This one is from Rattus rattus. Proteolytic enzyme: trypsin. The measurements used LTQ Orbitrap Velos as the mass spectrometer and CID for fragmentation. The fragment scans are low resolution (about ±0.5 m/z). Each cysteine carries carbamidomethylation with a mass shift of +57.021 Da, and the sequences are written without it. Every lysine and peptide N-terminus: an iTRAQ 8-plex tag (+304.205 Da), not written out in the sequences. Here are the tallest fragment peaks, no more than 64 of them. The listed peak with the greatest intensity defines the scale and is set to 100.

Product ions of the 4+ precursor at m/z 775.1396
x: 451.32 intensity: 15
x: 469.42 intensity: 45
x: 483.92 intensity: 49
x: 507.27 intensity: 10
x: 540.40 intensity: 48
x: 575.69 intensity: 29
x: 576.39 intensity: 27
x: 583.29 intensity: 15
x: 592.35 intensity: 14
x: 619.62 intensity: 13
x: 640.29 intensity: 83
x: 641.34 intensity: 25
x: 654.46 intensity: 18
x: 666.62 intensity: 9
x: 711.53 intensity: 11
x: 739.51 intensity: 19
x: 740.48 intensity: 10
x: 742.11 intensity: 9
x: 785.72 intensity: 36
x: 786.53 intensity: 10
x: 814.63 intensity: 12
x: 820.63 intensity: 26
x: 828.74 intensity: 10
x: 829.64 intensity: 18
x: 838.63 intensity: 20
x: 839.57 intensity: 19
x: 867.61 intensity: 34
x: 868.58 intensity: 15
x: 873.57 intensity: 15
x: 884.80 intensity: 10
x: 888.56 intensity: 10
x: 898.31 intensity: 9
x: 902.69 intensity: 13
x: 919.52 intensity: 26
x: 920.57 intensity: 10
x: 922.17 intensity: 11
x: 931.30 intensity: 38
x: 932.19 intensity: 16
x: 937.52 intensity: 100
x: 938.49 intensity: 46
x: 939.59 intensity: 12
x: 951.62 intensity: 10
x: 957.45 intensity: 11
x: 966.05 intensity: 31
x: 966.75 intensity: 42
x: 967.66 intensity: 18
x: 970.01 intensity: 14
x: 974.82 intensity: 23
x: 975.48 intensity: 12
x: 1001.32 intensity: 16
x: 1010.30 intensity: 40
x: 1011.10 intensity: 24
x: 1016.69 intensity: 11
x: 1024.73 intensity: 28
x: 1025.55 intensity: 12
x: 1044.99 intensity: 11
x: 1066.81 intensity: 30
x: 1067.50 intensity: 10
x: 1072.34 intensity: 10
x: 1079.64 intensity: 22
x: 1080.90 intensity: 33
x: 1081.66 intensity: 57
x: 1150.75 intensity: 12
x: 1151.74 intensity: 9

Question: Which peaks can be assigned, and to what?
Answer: 469.42 y8(2+) | 507.27 b2 | 583.29 y4 | 640.29 y5 | 641.34 y5 iso1 | 654.46 b3 | 739.51 y6 | 740.48 y6 iso1 | 785.72 b12(2+) | 838.63 y14(2+) | 867.61 b5 | 868.58 b5 iso1 | 902.69 y15(2+) | 919.52 y8-18 | 920.57 y8-18 iso1 | 931.30 y16(2+) | 937.52 y8 | 938.49 y8 iso1 | 966.75 b6 | 967.66 b6 iso1 | 974.82 y17(2+) | 1010.30 y18(2+) | 1024.73 b16(2+) | 1066.81 y19(2+) | 1079.64 b7 | 1080.90 b17(2+) | 1150.75 b8 | 1151.74 b8 iso1

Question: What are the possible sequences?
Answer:
1. TTFVNVIASGQFSEDM[Oxidation]IPTVGFNM[Oxidation]R: fairly high, 90%

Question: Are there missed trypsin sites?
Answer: None.

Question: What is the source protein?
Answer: ADP-ribosylation factor-like protein 8B (Arl8b, Q66HA6, Rattus norvegicus), residues 34 to 58; number of other genes with the same peptide: 1.

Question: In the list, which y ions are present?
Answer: y4, y5, y6, y8, y14, y15, y16, y17, y18 and y19.